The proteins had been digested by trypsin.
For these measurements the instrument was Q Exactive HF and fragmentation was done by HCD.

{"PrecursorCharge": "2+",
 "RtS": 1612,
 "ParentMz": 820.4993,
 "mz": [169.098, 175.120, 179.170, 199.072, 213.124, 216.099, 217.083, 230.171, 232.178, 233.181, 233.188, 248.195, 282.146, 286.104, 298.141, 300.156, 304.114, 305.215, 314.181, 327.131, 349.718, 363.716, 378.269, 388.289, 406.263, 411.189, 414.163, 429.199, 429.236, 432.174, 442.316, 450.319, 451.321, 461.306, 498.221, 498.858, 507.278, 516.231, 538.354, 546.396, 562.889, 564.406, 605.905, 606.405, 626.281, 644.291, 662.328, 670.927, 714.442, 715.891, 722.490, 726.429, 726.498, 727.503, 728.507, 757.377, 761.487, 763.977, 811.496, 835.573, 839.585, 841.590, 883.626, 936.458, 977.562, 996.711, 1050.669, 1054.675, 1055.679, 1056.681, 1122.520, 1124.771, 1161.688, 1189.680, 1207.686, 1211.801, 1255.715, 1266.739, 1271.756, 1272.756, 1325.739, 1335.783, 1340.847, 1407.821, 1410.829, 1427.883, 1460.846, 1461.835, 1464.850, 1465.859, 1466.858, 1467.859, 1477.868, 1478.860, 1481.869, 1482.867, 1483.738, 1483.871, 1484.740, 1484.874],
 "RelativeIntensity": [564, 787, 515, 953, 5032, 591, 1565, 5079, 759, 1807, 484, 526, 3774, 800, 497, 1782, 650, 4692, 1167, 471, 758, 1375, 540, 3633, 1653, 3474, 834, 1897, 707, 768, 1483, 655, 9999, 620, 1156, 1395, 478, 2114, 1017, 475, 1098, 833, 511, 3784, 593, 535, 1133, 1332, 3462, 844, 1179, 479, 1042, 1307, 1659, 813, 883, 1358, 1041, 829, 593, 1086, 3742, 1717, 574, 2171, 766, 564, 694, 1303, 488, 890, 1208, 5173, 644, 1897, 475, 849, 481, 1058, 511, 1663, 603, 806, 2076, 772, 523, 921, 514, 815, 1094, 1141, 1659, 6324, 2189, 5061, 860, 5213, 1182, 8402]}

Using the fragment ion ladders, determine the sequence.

For the precursor at m/z 820.4993 in charge state 2+, the neutral mass is 1638.984 Da.

y series | from C-terminus | start H2O + H+ (19.018):
y1 451.321: +432.303 = K(+304.21)
y2 883.626: +432.305 = K(+304.21)
y3 996.711: +113.085 = L/I
y4 1124.771: +128.060 = Q
y5 1211.801: +87.030 = S
y6 1340.847: +129.046 = E
y7 1427.883: +87.036 = S
From the last y ion to the intact peptide (MH+): 212.11 = residues left unassigned

The b ladder begins at 1.007 (a proton) and is read from the N-terminus:
b ion 213.124: +212.117 = residues left unassigned
b ion 300.156: +87.032 = S
b ion 429.199: +129.043 = E
b ion 516.231: +87.032 = S
b ion 644.291: +128.060 = Q
b ion 757.377: +113.086 = L/I
b ion 1189.680: +432.303 = K(+304.21)
Subtracting water and the last b ion from MH+: 432.30 = K(+304.21)

What the steps support is (212.117 Da)SESQLK[+304.2071]K[+304.2071]; they leave the rest open. L = Leu or Ile.

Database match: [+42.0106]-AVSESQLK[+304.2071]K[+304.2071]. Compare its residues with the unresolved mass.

Gap 212.117 -> [+42.0106]-AV (212.116)
Its calculated mass is 1638.980 Da, and the precursor gives 1638.984.

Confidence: 0.99
Marked peaks: 451.321 (y1); 883.626 (y2); 996.711 (y3); 1124.771 (y4); 562.889 (y4(2+)); 1211.801 (y5); 606.405 (y5(2+)); 1340.847 (y6); 670.927 (y6(2+)); 1427.883 (y7); 714.442 (y7(2+)); 763.977 (y8(2+)); 213.124 (b2); 300.156 (b3); 429.199 (b4); 516.231 (b5); 644.291 (b6); 757.377 (b7); 1189.680 (b8); 282.146 (b3-H2O); 411.189 (b4-H2O); 498.221 (b5-H2O); 626.281 (b6-H2O); 1161.688 (a8); 811.496 (parent-H2O(2+)); 286.104 (internal SES-H2O); 304.114 (internal SES); 432.174 (internal SESQ); 761.487 (internal SQLK[+304.2071]); 305.215 (whole tag)